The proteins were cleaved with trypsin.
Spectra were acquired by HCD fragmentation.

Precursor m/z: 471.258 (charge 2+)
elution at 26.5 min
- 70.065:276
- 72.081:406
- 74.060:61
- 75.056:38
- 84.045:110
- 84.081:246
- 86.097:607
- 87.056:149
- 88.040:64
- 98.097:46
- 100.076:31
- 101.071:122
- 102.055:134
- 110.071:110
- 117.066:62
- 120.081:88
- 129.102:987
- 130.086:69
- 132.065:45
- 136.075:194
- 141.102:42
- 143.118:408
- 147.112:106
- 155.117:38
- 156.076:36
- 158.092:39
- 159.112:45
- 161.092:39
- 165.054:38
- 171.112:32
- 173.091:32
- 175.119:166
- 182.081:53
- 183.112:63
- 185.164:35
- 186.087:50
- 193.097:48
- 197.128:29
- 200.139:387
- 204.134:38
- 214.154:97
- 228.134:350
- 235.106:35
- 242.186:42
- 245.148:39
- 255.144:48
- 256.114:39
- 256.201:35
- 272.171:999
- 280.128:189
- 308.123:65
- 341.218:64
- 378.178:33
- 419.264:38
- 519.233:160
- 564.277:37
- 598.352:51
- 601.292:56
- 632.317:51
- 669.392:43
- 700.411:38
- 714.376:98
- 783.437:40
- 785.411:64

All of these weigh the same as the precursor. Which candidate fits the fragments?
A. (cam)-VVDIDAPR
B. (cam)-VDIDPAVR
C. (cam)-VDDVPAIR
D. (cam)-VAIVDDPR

Choice D ((cam)-VAIVDDPR).

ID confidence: fairly high
Peak identities: 70.065 -> imm. P, 72.081 -> imm. V, 86.097 -> imm. L/I, 88.040 -> imm. D, 129.102 -> a1, 158.092 -> y1-NH3, 175.119 -> y1, 200.139 -> a2, 228.134 -> b2, 255.144 -> y2-NH3, 272.171 -> y2, 341.218 -> b3, 601.292 -> y5, 714.376 -> y6, 785.411 -> y7